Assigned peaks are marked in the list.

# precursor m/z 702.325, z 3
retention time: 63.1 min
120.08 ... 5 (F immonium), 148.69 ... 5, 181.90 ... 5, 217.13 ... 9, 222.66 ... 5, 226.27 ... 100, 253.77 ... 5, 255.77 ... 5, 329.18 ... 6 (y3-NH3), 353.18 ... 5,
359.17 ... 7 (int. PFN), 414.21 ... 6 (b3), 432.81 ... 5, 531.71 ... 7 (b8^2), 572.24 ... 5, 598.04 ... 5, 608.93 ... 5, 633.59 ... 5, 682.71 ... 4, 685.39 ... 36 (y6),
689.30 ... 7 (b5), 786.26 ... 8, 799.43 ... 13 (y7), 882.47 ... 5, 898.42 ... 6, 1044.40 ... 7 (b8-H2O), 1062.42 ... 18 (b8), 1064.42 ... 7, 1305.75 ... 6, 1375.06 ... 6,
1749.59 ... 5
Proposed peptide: LYHM[Oxidation]QEEDPFNPELQAK
Probability correct: 0.90
Mods: oxidation on M4
Elemental formula: C93H137N23O31S
Explained intensity: 35%
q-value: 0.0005
Source protein: Uncharacterized protein (CHLRE_10g447300v5, A8HZC5)
Protein positions: 173-189
Taxon: Chlamydomonas reinhardtii
Neutral mass: 2103.953 Da
Order not shown by the fragments: L1-H3, M4-Q5, E6-D8, P9-F10, P12-K17

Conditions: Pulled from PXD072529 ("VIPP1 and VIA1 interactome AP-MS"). The study's record names Synechocystis sp. PCC 6803 and Chlamydomonas reinhardtii. Sample details: extract: co-immunoprecipitation eluate, in-gel trypsin digest. Digestion was done with trypsin. Which fragmentation method? HCD.